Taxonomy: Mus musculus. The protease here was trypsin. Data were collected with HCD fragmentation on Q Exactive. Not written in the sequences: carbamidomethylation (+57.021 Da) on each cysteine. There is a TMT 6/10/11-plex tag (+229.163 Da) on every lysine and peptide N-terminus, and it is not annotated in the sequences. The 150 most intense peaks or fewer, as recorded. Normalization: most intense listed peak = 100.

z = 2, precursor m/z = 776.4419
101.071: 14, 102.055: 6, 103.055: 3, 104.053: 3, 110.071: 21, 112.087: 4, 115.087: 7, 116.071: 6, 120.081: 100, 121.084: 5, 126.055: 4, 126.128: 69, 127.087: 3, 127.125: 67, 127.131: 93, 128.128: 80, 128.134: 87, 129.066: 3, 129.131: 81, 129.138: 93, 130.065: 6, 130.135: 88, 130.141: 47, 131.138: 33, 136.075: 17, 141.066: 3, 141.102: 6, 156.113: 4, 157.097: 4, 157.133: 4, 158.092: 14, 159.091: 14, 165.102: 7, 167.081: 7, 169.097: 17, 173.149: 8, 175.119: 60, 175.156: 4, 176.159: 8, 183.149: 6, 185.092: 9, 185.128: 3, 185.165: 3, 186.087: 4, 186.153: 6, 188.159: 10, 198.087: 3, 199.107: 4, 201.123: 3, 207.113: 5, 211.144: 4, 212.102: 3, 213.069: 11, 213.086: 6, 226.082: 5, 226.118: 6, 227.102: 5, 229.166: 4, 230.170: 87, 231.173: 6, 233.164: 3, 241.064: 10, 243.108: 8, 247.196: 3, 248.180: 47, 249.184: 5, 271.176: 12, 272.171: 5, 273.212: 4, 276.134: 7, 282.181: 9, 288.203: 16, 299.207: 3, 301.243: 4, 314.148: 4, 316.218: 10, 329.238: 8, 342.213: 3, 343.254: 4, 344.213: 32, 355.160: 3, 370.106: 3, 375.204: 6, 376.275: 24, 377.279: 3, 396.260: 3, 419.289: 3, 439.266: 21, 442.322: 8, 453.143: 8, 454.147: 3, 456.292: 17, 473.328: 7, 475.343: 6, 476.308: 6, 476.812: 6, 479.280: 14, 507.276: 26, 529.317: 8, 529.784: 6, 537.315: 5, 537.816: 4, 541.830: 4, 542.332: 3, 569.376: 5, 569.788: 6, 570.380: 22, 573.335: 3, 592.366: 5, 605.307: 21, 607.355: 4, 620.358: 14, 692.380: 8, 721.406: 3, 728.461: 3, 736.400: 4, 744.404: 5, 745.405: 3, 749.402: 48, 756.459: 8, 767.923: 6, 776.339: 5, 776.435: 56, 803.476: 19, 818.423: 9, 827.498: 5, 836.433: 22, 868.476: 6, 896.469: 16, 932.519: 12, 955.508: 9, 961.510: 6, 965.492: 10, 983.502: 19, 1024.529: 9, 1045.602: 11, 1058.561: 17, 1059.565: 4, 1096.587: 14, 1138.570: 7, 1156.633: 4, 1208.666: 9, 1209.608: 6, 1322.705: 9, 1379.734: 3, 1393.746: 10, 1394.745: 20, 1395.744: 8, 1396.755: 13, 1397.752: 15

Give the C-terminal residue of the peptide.
R, arginine.

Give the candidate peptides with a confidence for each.
NYIESFLPALR
Estimated probability: 0.99

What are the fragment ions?
- immonium E, 102.055
- immonium R-NH3, 112.087
- immonium F, 120.081
- immonium F iso1, 121.084
- tag reporter, 126.128
- tag reporter, 127.125
- tag reporter, 127.131
- tag reporter, 128.128
- tag reporter, 128.134
- tag reporter, 129.131
- tag reporter, 129.138
- tag reporter, 130.135
- tag reporter, 130.141
- tag reporter, 131.138
- immonium Y, 136.075
- PA-CO internal, 141.102
- AL-CO internal, 157.133
- y1-NH3+, 158.092
- PA internal, 169.097
- y1+, 175.119
- LP-CO internal, 183.149
- AL internal, 185.128
- LP internal, 211.144
- cleaved tag, 230.170
- cleaved tag iso1, 231.173
- y2-NH3+, 271.176
- LPA internal, 282.181
- y2+, 288.203
- a1+, 316.218
- y3-NH3+, 342.213
- b1+, 344.213
- y4-NH3+, 439.266
- y4+, 456.292
- a2+, 479.280
- b2+, 507.276
- y5+, 569.376
- a3+, 592.366
- b3+, 620.358
- a4+, 721.406
- b4+, 749.402
- prec-NH3++, 767.923
- prec++, 776.435
- y7+, 803.476
- b5-H2O+, 818.423
- b5+, 836.433
- y8+, 932.519
- a6+, 955.508
- b6-H2O+, 965.492
- b6+, 983.502
- y9+, 1045.602
- b7+, 1096.587
- y10+, 1208.666

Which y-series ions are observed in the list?
y1, y2, y4, y5, y7, y8, y9 and y10.

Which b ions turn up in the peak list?
b1, b2, b3, b4, b5, b6 and b7.